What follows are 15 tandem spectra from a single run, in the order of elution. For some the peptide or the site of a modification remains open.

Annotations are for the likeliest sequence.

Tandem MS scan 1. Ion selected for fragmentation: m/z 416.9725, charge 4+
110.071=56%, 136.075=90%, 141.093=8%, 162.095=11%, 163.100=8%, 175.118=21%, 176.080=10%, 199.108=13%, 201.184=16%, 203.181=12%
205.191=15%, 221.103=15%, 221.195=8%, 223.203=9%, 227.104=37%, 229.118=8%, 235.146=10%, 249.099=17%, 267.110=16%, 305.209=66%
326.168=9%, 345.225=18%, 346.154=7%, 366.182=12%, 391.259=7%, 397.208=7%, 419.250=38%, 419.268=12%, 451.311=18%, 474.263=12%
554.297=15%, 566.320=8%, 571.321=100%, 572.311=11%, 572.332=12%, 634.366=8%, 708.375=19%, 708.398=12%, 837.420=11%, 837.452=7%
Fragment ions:
110.071,immonium H
136.075,immonium Y
175.118,y(1)
229.118,y(4)-NH3++
305.209,whole tag
326.168,internal PEV
345.225,y(3)
391.259,a(1)
397.208,internal PEVA
419.250,b(1)
474.263,y(4)
554.297,y(5)-NH3
566.320,b(2)
571.321,y(5)
708.375,y(6)
837.420,y(7)
First choice: (itraq8)-NFYVEHPEVAR, probability 99%

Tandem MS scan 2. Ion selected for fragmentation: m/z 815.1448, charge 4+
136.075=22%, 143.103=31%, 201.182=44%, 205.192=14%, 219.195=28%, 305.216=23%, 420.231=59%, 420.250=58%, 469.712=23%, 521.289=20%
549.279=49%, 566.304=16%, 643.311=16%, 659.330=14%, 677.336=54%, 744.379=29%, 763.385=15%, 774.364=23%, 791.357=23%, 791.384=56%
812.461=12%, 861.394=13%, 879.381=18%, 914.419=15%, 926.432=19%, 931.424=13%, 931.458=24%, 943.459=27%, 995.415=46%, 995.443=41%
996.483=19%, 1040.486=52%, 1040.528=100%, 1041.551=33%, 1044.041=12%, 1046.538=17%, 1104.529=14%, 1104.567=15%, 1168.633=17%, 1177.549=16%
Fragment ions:
136.075,immonium Y
305.216,whole tag
521.289,a(2)
549.279,b(2)
659.330,b(3)-H2O
677.336,b(3)
763.385,a(4)
774.364,b(4)-NH3
791.384,b(4)
861.394,y(7)-H2O
943.459,y(8)-CH4SO
995.443,b(6)
1104.529,y(9)
1177.549,b(8)-H2O
First choice: (itraq8)-DEQNM(ox)GLSFYTDK(itraq8)PQATQEQM(ox)R, probability 60%; alternatively something unlisted, probability 40%

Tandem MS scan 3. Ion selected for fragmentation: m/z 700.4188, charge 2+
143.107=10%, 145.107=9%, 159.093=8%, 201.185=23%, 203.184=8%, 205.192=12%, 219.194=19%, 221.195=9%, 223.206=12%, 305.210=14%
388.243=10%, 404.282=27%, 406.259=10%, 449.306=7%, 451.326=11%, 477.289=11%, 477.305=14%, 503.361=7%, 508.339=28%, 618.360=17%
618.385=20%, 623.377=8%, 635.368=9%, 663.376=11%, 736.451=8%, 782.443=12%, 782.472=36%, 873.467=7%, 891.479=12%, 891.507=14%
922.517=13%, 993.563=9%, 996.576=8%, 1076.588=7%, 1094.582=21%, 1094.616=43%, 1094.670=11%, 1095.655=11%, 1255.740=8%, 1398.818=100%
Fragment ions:
404.282,b(1)
451.326,y(1)
503.361,b(2)
618.385,b(3)
782.472,y(4)
996.576,y(6)
First choice: (itraq8)-VVDPFSK(itraq8), probability 80%; alternatively something unlisted, probability 20%

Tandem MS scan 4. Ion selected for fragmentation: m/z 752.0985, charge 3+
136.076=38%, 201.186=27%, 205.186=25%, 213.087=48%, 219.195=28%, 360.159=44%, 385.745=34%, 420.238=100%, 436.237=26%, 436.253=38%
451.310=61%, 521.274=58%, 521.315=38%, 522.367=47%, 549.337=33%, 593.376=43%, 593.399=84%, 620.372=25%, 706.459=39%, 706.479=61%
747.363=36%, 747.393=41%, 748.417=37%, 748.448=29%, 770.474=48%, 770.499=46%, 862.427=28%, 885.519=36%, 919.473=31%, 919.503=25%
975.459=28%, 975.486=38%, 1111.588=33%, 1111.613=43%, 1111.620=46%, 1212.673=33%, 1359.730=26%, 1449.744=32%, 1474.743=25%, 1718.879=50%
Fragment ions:
436.253,b(1)
451.310,y(1)
549.337,b(2)
593.399,y(3)
620.372,b(3)
706.479,y(4)
919.503,b(6)
1449.744,b(11)
First choice: (itraq8)-MIAQGNLSNTDVLAAK(itraq8), probability 99%

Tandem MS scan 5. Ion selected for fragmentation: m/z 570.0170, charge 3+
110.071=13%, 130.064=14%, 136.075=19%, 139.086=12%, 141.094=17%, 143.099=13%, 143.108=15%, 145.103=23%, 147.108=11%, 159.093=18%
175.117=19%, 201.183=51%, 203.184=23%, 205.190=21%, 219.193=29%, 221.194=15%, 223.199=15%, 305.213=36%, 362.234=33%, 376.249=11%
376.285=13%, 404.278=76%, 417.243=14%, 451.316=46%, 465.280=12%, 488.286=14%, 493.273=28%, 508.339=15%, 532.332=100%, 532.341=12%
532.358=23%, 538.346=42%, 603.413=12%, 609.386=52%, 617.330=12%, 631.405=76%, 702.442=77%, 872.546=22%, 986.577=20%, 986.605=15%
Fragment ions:
305.213,whole tag
376.285,a(1)
404.278,b(1)
451.316,y(1)
532.341,b(2)
538.346,y(2)
603.413,a(3)
609.386,y(3)
631.405,b(3)
702.442,b(4)
872.546,b(6)
First choice: (itraq8)-VQVALGNIASK(itraq8), probability 99%

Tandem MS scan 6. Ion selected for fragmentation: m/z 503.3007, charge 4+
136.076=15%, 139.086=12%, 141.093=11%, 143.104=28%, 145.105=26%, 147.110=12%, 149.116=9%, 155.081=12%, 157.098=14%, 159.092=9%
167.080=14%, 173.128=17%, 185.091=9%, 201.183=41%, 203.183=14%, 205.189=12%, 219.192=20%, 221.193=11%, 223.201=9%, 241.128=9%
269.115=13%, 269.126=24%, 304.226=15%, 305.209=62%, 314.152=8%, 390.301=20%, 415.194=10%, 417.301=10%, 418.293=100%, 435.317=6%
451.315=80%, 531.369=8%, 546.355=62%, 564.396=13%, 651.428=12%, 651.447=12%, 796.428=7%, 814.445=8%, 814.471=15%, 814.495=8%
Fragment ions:
305.209,whole tag
390.301,a(1)
418.293,b(1)
451.315,y(1)
546.355,b(2)
564.396,y(2)
651.428,y(3)
814.471,b(5)
First choice: (itraq8)-IQPGNPSFTLSLK(itraq8), probability 99%

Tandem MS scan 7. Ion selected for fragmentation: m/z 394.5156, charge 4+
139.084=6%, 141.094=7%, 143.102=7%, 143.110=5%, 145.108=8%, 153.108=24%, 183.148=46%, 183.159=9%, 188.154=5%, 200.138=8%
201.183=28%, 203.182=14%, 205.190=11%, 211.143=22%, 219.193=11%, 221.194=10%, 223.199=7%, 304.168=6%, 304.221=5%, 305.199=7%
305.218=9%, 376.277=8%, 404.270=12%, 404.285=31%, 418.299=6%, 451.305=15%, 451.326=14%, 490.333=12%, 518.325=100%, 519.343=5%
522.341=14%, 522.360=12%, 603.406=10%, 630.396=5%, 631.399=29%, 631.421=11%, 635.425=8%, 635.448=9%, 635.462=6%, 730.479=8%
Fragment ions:
305.218,whole tag
404.285,b(1)
451.326,y(1)
490.333,a(2)
518.325,b(2)
522.360,y(2)
603.406,a(3)
631.399,b(3)
635.448,y(3)
730.479,b(4)
First choice: (itraq8)-VNIVPILAK(itraq8), probability 45%; alternatively (itraq8)-VNIVPLIAK(itraq8), probability 45%
Mass alone cannot separate the I and L versions.

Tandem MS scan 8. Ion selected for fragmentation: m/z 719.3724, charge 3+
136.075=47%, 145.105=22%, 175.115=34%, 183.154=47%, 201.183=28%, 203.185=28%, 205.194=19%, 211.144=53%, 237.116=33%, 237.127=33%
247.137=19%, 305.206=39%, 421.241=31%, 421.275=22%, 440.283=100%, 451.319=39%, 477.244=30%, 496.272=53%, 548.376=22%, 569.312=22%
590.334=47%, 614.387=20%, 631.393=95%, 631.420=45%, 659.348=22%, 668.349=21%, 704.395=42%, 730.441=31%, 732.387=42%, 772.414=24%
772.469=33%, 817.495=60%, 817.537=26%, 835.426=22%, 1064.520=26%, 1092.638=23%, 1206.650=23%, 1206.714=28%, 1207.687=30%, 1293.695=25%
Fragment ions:
136.075,immonium Y
631.393,y(5)
704.395,a(3)
732.387,b(3)
817.495,y(7)
1293.695,y(12)
First choice: (itraq8)-TYYMSGGFQSVPIVFR, probability 90%

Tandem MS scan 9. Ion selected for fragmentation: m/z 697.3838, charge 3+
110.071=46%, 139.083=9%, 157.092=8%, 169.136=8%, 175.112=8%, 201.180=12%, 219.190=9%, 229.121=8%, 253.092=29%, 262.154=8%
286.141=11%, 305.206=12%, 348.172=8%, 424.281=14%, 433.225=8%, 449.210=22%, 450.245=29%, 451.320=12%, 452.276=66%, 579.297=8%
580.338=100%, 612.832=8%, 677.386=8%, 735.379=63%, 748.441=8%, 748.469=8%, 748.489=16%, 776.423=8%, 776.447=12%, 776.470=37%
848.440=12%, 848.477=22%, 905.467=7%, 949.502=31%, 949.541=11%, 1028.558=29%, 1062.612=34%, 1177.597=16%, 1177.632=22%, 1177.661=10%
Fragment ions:
110.071,immonium H
229.121,internal DL
253.092,internal HD
286.141,internal GVE
424.281,a(1)
433.225,y(4)-NH3
450.245,y(4)
452.276,b(1)
579.297,y(5)
580.338,b(2)
612.832,b(8)-H2O++
677.386,b(3)
735.379,y(7)
748.469,a(4)
776.470,b(4)
848.477,y(8)
949.502,y(9)
1028.558,b(6)
1062.612,y(10)
1177.632,y(11)
First choice: (itraq8)-FQPVHDLTIGVEFGAR, probability 99%

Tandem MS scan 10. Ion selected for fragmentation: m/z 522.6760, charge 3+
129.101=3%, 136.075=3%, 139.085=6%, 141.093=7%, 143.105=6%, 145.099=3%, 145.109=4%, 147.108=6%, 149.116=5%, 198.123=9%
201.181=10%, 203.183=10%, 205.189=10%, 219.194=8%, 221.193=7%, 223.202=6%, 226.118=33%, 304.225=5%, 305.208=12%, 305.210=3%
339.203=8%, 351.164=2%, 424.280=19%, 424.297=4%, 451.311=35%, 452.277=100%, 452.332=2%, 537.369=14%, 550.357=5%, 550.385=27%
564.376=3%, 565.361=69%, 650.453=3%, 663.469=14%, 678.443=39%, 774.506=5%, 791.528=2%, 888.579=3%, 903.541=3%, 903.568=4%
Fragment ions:
198.123,internal PQ-CO
226.118,internal PQ
305.210,whole tag
339.203,internal IPQ
424.280,a(1)
451.311,y(1)
452.277,b(1)
537.369,a(2)
550.385,y(2)
565.361,b(2)
650.453,a(3)
663.469,y(3)
678.443,b(3)
774.506,y(4)-NH3
791.528,y(4)
888.579,y(5)
903.568,b(5)
First choice: (itraq8)-FIIPQIVK(itraq8), probability 99%

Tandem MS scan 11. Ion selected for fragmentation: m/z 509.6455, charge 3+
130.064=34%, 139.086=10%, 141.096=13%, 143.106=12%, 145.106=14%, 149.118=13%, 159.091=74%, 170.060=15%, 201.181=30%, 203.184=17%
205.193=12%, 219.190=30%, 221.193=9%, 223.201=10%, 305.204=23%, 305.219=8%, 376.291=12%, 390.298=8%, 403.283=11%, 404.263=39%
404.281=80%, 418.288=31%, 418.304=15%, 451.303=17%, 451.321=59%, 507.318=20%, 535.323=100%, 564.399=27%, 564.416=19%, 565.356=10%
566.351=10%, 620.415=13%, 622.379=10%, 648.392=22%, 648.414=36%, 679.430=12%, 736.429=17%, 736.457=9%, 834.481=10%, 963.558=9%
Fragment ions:
159.091,immonium W
376.291,a(1)
404.281,b(1)
451.321,y(1)
507.318,a(2)
535.323,b(2)
564.399,y(2)
620.415,a(3)
648.414,b(3)
834.481,b(4)
First choice: (itraq8)-VMIWELK(itraq8), probability 99%

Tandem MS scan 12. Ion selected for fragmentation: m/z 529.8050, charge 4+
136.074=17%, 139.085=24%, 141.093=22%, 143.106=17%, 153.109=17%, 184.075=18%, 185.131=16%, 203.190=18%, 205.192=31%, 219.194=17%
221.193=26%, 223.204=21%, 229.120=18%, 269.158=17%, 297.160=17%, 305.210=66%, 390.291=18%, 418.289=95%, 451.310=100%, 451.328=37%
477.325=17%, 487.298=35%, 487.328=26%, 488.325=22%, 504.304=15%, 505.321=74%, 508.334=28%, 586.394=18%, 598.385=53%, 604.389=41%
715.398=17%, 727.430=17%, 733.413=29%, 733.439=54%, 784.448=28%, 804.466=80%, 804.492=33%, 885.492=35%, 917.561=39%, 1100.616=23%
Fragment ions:
305.210,whole tag
390.291,a(1)
418.289,b(1)
451.310,y(1)
477.325,a(2)
505.321,b(2)
586.394,b(3)-H2O
598.385,y(2)
604.389,b(3)
727.430,y(3)
733.439,b(4)
784.448,y(4)
804.466,b(5)
885.492,y(5)
917.561,b(6)
1100.616,b(8)-H2O
First choice: (itraq8)-LSVEALNSLTGEFK(itraq8), probability 99%

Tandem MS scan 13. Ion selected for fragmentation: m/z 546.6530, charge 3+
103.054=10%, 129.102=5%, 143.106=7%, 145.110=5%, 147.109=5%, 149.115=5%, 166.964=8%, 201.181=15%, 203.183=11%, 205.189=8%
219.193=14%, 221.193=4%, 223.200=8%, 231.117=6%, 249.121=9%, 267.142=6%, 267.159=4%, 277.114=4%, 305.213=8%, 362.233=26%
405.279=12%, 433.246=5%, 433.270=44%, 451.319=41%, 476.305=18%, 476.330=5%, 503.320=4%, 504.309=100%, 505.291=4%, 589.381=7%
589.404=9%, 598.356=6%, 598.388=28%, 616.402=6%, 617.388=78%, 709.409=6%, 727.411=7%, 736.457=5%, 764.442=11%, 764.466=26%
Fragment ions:
305.213,whole tag
362.233,b(1)
405.279,a(2)
433.270,b(2)
451.319,y(1)
476.305,a(3)
504.309,b(3)
598.388,y(2)
617.388,b(4)
709.409,y(3)-H2O
764.466,b(5)
First choice: (itraq8)-GAAIFFEFK(itraq8), probability 99%

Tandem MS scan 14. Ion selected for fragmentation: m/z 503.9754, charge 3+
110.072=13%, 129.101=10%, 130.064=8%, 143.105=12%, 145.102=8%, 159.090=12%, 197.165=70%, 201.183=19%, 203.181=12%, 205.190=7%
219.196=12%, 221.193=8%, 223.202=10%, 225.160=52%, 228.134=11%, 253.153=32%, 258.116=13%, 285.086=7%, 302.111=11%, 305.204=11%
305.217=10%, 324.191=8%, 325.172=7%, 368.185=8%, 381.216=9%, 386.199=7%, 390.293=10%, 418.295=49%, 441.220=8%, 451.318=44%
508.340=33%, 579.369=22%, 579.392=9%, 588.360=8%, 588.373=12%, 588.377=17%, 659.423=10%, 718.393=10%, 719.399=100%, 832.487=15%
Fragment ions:
159.090,immonium W
228.134,internal VAG
418.295,b(1)
451.318,y(1)
508.340,y(2)
579.369,y(3)
719.399,b(3)
832.487,b(4)
First choice: (itraq8)-LWDLVAGK(itraq8), probability 99%

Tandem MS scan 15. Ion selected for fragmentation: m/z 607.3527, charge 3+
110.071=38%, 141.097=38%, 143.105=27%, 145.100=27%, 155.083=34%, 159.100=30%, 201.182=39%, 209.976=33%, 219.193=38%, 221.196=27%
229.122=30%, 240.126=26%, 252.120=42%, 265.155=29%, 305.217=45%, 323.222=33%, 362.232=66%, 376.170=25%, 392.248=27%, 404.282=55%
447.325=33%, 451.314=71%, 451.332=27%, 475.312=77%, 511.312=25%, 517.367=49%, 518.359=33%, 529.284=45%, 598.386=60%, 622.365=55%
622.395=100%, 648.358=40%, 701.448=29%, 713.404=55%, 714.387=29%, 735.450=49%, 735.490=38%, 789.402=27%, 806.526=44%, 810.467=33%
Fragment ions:
362.232,b(1)
447.325,a(2)
451.314,y(1)
475.312,b(2)
598.386,y(2)
622.395,b(3)
713.404,y(3)
810.467,y(4)
First choice: (itraq8)-GIFLAFGPDFK(itraq8), probability 99%

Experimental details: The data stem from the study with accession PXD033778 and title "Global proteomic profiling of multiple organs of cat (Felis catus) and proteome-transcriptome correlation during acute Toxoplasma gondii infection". Material from Felis catus was analysed. Conditions of this sample: time: 7 days post-infection. Enzymatic digestion was performed using trypsin. Instrument for these spectra: TripleTOF 5600.